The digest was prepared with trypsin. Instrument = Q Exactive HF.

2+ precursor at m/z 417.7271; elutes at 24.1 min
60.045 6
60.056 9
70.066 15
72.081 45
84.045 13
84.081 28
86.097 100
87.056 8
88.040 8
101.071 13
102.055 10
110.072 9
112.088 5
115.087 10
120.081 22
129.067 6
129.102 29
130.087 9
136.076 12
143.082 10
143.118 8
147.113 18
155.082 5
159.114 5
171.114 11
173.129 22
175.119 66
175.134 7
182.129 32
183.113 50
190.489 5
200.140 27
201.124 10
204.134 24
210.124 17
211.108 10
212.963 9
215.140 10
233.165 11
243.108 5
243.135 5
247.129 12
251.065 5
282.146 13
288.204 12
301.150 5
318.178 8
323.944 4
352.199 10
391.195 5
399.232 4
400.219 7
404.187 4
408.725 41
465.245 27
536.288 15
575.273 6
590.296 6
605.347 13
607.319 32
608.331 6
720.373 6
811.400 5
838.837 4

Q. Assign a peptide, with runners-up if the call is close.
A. QVAAFNGK
Confidence: secure, 99%

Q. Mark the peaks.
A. immonium V = 72.081 | immonium Q-NH3 = 84.045 | immonium K-NH3 = 84.081 | immonium N = 87.056 | a1 = 101.071 | immonium F = 120.081 | y1-H2O = 129.102 | y1-NH3 = 130.087 | y1 = 147.113 | a2 = 200.140 | y2 = 204.134 | b2-H2O = 210.124 | b2-NH3 = 211.108 | b3-NH3 = 282.146 | y3-NH3 = 301.150 | y3 = 318.178 | b4-H2O = 352.199 | precursor-H2O(2+) = 408.725 | y4 = 465.245 | y5 = 536.288 | y6-NH3 = 590.296 | y6 = 607.319

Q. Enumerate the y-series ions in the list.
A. y1, y2, y3, y4, y5 and y6.